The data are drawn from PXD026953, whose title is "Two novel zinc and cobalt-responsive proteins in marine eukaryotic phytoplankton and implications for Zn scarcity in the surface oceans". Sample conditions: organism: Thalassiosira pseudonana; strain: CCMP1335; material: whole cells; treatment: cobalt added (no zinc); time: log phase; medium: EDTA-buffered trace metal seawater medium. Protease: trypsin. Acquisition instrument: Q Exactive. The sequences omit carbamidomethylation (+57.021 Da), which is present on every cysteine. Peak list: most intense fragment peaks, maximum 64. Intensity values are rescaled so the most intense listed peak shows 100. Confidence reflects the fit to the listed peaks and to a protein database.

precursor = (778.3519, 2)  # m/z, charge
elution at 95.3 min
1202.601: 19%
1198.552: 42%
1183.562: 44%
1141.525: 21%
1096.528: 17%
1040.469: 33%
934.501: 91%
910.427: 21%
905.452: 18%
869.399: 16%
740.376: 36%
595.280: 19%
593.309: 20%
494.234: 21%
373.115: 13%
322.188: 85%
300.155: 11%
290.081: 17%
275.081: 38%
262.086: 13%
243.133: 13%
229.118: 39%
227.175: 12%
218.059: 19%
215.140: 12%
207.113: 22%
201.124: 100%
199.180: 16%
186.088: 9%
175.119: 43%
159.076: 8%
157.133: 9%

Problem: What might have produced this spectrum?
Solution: DIEGTGNEFVGDFR
Confidence: very high

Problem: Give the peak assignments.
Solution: 201.124 a2 | 322.188 y2 | 175.119 y1 | 1198.552 y11 | 229.118 b2 | 740.376 y6 | 1040.469 y9 | 494.234 y4 | 1141.525 y10 | 593.309 y5 | 869.399 y7 | 243.133 IE internal | 215.140 IE-28 internal | 300.155 IEG internal | 159.076 GT internal

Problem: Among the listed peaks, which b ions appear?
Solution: b2.

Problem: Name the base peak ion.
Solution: m/z 201.124 = a2; the first 2 residues (DI), charge 1+, minus CO.